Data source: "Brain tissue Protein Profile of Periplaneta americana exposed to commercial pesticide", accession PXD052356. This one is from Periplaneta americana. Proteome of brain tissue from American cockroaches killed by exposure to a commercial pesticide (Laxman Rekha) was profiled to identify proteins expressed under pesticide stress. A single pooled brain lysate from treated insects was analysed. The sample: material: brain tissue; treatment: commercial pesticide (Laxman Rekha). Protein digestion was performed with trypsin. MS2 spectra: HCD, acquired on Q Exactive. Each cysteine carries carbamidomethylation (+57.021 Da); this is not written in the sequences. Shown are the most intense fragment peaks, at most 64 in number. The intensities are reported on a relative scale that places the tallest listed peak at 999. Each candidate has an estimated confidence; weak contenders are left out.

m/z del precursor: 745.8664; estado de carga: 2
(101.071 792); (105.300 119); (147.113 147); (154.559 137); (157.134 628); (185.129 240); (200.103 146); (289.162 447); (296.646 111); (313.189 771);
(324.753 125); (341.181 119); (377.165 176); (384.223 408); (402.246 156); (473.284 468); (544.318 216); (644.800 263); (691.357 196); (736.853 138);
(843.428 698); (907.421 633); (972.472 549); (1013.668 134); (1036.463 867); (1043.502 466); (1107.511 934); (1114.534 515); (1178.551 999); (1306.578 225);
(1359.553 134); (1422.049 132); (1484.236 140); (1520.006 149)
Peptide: ALQAAESEM[Oxidation]AALNR (prob. 99%)
PTMs: oxidation on M9
Theoretical neutral mass: 1489.7195 Da
Error: -0.8 ppm
Intensity explained: 77%
Backbone bonds with an ion: 10 of 13
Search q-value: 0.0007
Observed mass: 1489.718 Da
Matched peaks:
101.071,imm(Q)
157.134,a2
185.129,b2
200.103,int QA
289.162,y2
313.189,b3
384.223,b4
402.246,y3
473.284,y4
544.318,y5
644.800,y12-H2O(2+)
691.357,y6
736.853,precursor-H2O(2+)
843.428,y8-CH4SO
907.421,y8
972.472,y9-CH4SO
1036.463,y9
1107.511,y10
1178.551,y11